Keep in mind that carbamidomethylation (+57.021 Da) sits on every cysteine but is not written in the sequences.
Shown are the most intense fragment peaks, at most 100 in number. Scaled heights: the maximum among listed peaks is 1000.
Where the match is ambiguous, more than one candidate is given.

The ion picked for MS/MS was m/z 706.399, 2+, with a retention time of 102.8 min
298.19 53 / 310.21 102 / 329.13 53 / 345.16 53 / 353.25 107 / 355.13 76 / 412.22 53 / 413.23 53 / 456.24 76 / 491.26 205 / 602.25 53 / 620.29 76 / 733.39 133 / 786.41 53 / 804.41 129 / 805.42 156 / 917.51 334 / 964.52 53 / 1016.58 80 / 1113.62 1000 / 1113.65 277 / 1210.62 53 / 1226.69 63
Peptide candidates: {"ANIPVIALEQDTK": 0.99}
PTMs: none
Formula: C62H106N16O21
Matched intensity: 63%
Bond coverage: 8 of 12
Protein match: Peroxisomal bifunctional enzyme (ehhadh.S, A0A1L8EPM2)
Residues: 319-331
Ion assignments: 1113.62 -> y10 | 917.51 -> y8 | 491.26 -> y4 | 733.39 -> y6 | 804.41 -> y7 | 1016.58 -> y9 | 620.29 -> y5 | 1226.69 -> y11 | 786.41 -> y7-18

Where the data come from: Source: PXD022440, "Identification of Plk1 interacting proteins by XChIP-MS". Sample: Xenopus laevis. Sample details: material: chromatin immunoprecipitate from sperm nuclei replicated in egg extract; extract: formaldehyde cross-linked chromatin immunoprecipitation, in-gel tryptic digest. The protease used was trypsin. The spectra were recorded on TripleTOF 4600.